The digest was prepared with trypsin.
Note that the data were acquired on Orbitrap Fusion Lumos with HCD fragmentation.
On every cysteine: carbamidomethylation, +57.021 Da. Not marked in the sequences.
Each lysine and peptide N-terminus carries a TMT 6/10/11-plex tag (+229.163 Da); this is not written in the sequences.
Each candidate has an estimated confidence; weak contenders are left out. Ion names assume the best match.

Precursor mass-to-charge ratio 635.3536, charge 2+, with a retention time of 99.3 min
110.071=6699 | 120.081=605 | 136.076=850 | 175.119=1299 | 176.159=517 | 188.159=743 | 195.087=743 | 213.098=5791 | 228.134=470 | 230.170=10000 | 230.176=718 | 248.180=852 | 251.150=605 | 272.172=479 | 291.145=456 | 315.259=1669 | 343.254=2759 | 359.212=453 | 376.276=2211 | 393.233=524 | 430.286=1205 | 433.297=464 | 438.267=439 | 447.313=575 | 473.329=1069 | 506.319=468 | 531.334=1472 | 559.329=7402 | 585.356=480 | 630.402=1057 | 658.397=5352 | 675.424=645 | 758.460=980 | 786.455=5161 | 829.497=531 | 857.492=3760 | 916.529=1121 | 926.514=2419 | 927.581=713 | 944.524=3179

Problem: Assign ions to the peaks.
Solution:
230.170 → intact tag
559.329 → b3+
110.071 → imm H
213.098 → y2+
658.397 → b4+
786.455 → b5+
857.492 → b6+
944.524 → b7+
343.254 → b1+
926.514 → b7-H2O+
315.259 → a1+
531.334 → a3+
430.286 → b2+
916.529 → a7+
630.402 → a4+
758.460 → a5+
195.087 → y2-H2O+
251.150 → int. LH
829.497 → a6+
228.134 → int. VQ

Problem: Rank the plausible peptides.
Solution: LSEVQASLHG
Est. probability: 0.99

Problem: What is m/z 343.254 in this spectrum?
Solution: The signal at m/z 343.254 is annotated b1+: the first residue (L), charge 1+.

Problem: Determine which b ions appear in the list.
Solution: b1, b2, b3, b4, b5, b6 and b7.

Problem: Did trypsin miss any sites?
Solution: Count: 0.

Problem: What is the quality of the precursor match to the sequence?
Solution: Against the calculated m/z of 635.3537, the error is -0.1 ppm.